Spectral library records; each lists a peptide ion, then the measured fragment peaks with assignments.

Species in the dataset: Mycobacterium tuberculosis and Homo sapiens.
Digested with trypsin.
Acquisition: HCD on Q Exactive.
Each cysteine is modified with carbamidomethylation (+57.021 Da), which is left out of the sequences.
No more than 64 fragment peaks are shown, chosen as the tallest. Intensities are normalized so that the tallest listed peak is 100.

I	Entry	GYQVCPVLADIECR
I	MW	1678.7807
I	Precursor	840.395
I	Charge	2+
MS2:
101.071 (67) <Imm-Q>
119.166 (3)
119.175 (3)
119.277 (3)
119.287 (3)
129.066 (3)
131.070 (3)
133.043 (9) <Imm-C(cam)>
136.075 (24) <Imm-Y>
147.101 (6)
169.133 (9) <internal-PV-CO>
175.118 (10) <y1>
182.128 (4)
183.112 (7)
193.096 (48) <a2>
197.128 (7) <internal-PV>
200.139 (10) <internal-QV-CO>
210.123 (3)
218.059 (5)
221.091 (35) <b2>
228.133 (8) <internal-QV>
238.117 (8)
260.105 (5) <internal-VC>
292.128 (7) <internal-YQ>
300.154 (4) <internal-LAD>
310.211 (5) <internal-PVL>
318.122 (5) <y2-NH3>
321.155 (4) <a3>
335.148 (22) <y2>
337.149 (4)
349.149 (73) <b3>
353.127 (3)
357.157 (12) <internal-VCP>
370.152 (3)
371.135 (5)
381.121 (9)
388.163 (3) <internal-QVC>
398.147 (4)
403.198 (3)
420.225 (5) <a4>
428.157 (3)
448.217 (17) <b4>
464.191 (6) <y3>
470.245 (3) <internal-CPVL>
496.274 (6) <internal-PVLAD>
509.179 (9)
536.774 (3) <y9++>
563.226 (3)
577.274 (34) <y4>
608.244 (3) <b5>
616.787 (3) <y10++>
617.290 (4) <y10++ isotope>
692.300 (12) <y5>
721.847 (3)
763.337 (22) <y6>
876.420 (21) <y7>
975.490 (7) <y8>
1055.520 (4) <y9-NH3>
1072.542 (100) <y9>
1215.556 (4) <y10-NH3>
1232.573 (42) <y10>
1233.574 (46) <y10 isotope>
1331.640 (16) <y11>
1332.643 (21) <y11 isotope>
Assignment confidence: confident

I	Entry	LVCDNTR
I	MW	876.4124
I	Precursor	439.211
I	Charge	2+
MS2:
101.071 (5)
110.071 (18)
112.087 (6) <Imm-R-NH3>
113.071 (3)
115.087 (6)
116.017 (3)
116.070 (5)
126.055 (3)
127.086 (37)
128.106 (4)
129.102 (21)
130.086 (5)
133.043 (13) <Imm-C(cam)>
136.076 (3)
141.066 (4)
143.118 (2)
147.113 (7)
155.081 (2)
157.060 (3)
158.092 (9) <y1-NH3>
171.149 (4)
173.128 (9)
175.118 (30) <y1>
183.112 (4)
183.148 (2)
185.055 (2)
185.164 (71) <a2>
201.122 (2)
213.158 (5) <b2>
216.097 (4) <internal-NT>
226.118 (2)
230.058 (3)
244.128 (3)
255.144 (2)
259.140 (7) <y2-NH3>
260.104 (2) <internal-VC>
272.170 (3)
276.064 (7) <internal-CD>
276.165 (5) <y2>
278.098 (5)
328.656 (5)
335.190 (4)
340.161 (7)
349.666 (2)
356.155 (3)
358.672 (4)
373.182 (10) <y3-NH3>
378.151 (4)
390.108 (6) <internal-CDN>
390.208 (43) <y3>
451.229 (5)
488.211 (2) <b4>
491.154 (4) <internal-CDNT>
502.843 (4)
505.235 (20) <y4>
523.272 (4)
550.294 (6)
580.290 (8)
647.251 (2) <y5-H2O>
648.238 (9) <y5-NH3>
665.264 (100) <y5>
679.357 (5)
764.334 (23) <y6>
780.408 (2)
Assignment confidence: confident

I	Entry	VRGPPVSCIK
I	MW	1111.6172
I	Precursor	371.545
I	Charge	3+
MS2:
105.066 (11)
115.086 (1)
125.704 (1)
127.086 (6)
129.102 (10) <y1-H2O>
130.086 (6) <y1-NH3>
131.081 (2)
133.043 (4) <Imm-C(cam)>
142.097 (1)
147.112 (10) <y1>
155.081 (2)
157.102 (4) <b3++>
169.133 (5)
177.118 (1)
187.107 (2)
191.631 (100)
197.128 (2)
205.628 (19) <b4++>
213.032 (5)
214.129 (3)
220.074 (4)
238.118 (1)
239.149 (12) <b2-NH3>
240.157 (28)
242.124 (12)
242.186 (2) <y2-H2O>
246.126 (6)
248.069 (25)
254.154 (6) <b5++>
256.129 (1)
256.175 (8) <b2>
260.196 (11) <y2>
270.144 (6)
274.121 (1)
283.187 (18)
285.202 (8) <a3>
296.170 (2) <b3-NH3>
313.197 (38) <b3>
329.126 (5) <internal-VSC-H2O>
339.176 (11)
347.138 (2) <internal-VSC>
353.181 (1)
353.228 (2)
361.152 (2) <internal-SCI>
382.254 (5) <a4>
393.222 (1) <b4-NH3>
410.250 (21) <b4>
420.226 (6) <y3>
444.188 (2) <internal-PVSC>
502.851 (1)
507.258 (29) <y4>
509.257 (2)
578.375 (2)
606.322 (5) <y5>
703.373 (3) <y6>
Assignment confidence: confident